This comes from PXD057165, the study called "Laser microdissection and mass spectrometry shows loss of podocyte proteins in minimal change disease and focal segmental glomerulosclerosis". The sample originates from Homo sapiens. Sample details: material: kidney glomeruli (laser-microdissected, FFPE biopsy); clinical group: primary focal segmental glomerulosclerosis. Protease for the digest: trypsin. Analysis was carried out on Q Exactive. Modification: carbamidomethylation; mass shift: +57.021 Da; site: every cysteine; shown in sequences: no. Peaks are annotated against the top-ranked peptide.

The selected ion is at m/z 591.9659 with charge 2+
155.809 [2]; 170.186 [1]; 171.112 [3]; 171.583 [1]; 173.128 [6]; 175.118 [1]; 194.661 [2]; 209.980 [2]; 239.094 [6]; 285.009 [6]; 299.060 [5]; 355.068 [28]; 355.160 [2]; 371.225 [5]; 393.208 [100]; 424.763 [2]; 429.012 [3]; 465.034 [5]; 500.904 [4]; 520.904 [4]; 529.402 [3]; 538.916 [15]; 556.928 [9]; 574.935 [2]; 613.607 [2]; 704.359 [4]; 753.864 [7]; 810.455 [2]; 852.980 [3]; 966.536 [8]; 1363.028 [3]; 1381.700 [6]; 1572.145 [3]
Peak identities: -
Candidate sequences: unknown
Neutral mass: 1181.917 Da